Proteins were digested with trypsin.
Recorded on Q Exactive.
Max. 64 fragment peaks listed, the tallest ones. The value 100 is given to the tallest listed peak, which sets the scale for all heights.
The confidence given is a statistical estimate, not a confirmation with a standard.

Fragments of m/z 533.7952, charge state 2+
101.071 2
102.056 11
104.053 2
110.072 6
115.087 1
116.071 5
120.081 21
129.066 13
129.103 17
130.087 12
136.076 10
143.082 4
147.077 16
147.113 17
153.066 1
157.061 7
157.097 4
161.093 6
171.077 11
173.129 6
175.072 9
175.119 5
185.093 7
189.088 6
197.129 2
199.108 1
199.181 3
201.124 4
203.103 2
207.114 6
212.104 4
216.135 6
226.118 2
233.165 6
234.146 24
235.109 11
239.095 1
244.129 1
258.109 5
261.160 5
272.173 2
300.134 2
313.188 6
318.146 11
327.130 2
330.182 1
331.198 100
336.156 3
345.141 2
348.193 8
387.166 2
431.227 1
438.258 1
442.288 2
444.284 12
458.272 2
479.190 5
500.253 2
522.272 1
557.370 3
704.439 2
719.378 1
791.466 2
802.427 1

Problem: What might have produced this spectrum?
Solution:
* SSTSFIIPSK | confident

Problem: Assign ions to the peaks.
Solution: y1 147.113; y2 234.146; y3 331.198; y4 444.284; y5 557.370; y6 704.439; y7 791.466; b2 175.072; y1-H2O 129.103; y1-NH3 130.087; y2-H2O 216.135; y3-H2O 313.188; b2-H2O 157.061; b3-H2O 258.109; b4-H2O 345.141; a2 147.077; int. PS-CO 157.097; int. ST-CO 161.093; int. ST-H2O 171.077; int. PS 185.093; int. ST 189.088; int. SF-CO 207.114; int. FI-CO 233.165; int. SF 235.109; int. FI 261.160; int. TSF-H2O 318.146; int. SFI-H2O 330.182; int. TSF 336.156; int. SFI 348.193; imm F 120.081